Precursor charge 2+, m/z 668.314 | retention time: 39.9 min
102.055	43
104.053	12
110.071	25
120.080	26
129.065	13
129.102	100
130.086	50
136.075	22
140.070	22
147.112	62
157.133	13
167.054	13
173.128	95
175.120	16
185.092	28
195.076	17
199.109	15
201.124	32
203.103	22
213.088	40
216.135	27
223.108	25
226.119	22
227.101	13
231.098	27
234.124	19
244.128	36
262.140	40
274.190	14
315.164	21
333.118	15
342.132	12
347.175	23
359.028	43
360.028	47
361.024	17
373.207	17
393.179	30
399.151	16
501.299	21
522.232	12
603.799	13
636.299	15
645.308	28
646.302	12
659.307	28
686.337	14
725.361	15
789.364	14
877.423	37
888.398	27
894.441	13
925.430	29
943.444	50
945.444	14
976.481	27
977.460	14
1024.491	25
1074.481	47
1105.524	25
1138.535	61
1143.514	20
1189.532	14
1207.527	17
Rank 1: ETEGLRQEMS[Formyl]K [probable, 90%]
Modifications: formylation on S10; Calculated monoisotopic mass: 1334.6136 Da; Explained intensity: 44%; Bond coverage: 8 of 10; Source protein: Apolipoprotein A-I (APOA1, P02647); Location: 102-112; Protein's organism: Homo sapiens; Stretches of unproven order: G4-R6
What each peak is:
102.055	43 "a1"
104.053	12 "immonium M"
110.071	25 "unknown"
120.080	26 "unknown"
129.065	13 "unknown"
129.102	100 "y1-H2O"
130.086	50 "y1-NH3"
136.075	22 "unknown"
140.070	22 "unknown"
147.112	62 "y1"
157.133	13 "unknown"
167.054	13 "unknown"
173.128	95 "unknown"
175.120	16 "unknown"
185.092	28 "unknown"
195.076	17 "unknown"
199.109	15 "unknown"
201.124	32 "unknown"
203.103	22 "a2"
213.088	40 "b2-H2O"
216.135	27 "unknown"
223.108	25 "unknown"
226.119	22 "unknown"
227.101	13 "unknown"
231.098	27 "b2"
234.124	19 "unknown"
244.128	36 "y2-H2O"
262.140	40 "y2"
274.190	14 "unknown"
315.164	21 "unknown"
333.118	15 "unknown"
342.132	12 "b3-H2O"
347.175	23 "unknown"
359.028	43 "unknown"
360.028	47 "unknown"
361.024	17 "unknown"
373.207	17 "unknown"
393.179	30 "y3"
399.151	16 "b4-H2O"
501.299	21 "unknown"
522.232	12 "y4"
603.799	13 "y10²⁺"
636.299	15 "unknown"
645.308	28 "unknown"
646.302	12 "unknown"
659.307	28 "prec-H2O²⁺"
686.337	14 "b6"
725.361	15 "unknown"
789.364	14 "y6-NH3"
877.423	37 "unknown"
888.398	27 "unknown"
894.441	13 "unknown"
925.430	29 "b8-H2O"
943.444	50 "b8"
945.444	14 "unknown"
976.481	27 "y8"
977.460	14 "unknown"
1024.491	25 "unknown"
1074.481	47 "b9"
1105.524	25 "y9"
1138.535	61 "unknown"
1143.514	20 "unknown"
1189.532	14 "b10"
1207.527	17 "unknown"

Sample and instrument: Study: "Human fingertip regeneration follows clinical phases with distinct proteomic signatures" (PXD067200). The biological source of the sample is Homo sapiens. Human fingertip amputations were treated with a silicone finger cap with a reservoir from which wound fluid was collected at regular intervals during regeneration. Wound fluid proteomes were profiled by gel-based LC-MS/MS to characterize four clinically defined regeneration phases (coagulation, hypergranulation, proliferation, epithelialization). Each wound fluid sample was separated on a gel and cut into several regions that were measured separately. Sample conditions: material: wound fluid; clinical group: fingertip amputation wound; treatment: silicone finger cap. Digestion enzyme: trypsin. Analysis was carried out on Q Exactive HF.